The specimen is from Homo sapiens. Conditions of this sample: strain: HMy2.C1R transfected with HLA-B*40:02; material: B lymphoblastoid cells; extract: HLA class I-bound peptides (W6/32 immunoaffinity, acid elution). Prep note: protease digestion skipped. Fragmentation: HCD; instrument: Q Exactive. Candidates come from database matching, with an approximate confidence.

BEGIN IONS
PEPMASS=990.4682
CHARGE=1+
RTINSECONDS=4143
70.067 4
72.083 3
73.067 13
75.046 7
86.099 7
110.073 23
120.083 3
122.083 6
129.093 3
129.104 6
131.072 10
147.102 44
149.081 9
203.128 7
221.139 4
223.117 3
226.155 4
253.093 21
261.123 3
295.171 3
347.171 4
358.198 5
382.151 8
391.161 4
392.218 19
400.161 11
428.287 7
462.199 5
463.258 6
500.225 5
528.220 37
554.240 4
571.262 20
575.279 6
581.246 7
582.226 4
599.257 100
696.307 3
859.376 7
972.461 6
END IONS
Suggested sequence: HDFQAPYL, almost certain, 99%
Error: +0.2 ppm; Explained intensity: 66%; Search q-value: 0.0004; Protein: MICOS complex subunit MIC10 (MICOS10, Q5TGZ0)
Identified fragments:
Imm-L/I: 86.10
Imm-H: 110.07
Imm-F: 120.08
b2: 253.09
int PY: 261.12
int FQA: 347.17
int DFQ: 391.16
y3: 392.22
b3: 400.16
int DFQA: 462.20
y4: 463.26
a4: 500.23
b4: 528.22
a5: 571.26
b5-H2O: 581.25
b5-NH3: 582.23
b5: 599.26
b6: 696.31
b7: 859.38
p-H2O: 972.46